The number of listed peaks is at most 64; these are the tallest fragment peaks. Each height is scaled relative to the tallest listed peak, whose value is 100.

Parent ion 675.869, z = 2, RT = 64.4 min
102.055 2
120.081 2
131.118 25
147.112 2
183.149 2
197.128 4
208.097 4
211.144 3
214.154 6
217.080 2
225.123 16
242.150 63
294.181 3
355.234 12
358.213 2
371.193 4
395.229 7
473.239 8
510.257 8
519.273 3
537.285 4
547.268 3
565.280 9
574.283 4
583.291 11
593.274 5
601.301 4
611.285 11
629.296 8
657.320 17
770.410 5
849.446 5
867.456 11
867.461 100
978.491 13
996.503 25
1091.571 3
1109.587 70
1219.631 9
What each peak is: {"y_1": 147.112, "y_2": 294.181, "y_3": 395.229, "y_4": 510.257, "y_5": 657.320, "y_6": 770.410, "y_7": 867.461, "y_8": 996.503, "y_9": 1109.587, "b_2": 242.150, "b_3": 355.234, "y_7-H2O": 849.446, "y_8-H2O": 978.491, "y_9-H2O": 1091.571, "y_10-H2O": 1219.631, "b_2-NH3": 225.123, "a_2": 214.154, "int(PL-CO)": 183.149, "int(PL)": 211.144, "int(DT)": 217.080, "int(PLF)": 358.213, "int(QLE)": 371.193, "int(PLFD)": 473.239, "int(PLFDT)": 574.283, "imm(E)": 102.055, "imm(F)": 120.081}
Possible identities:
1. LQLEPLFDTFK | 99%
Modified residues: none
Elemental formula: C65H99N13O18
Theoretical neutral mass: 1349.7231 Da
Intensity explained: 79%
Cleavages seen: 9 of 10
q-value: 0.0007
Neutral mass: 1349.723 Da

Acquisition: Proteolysis was carried out with trypsin.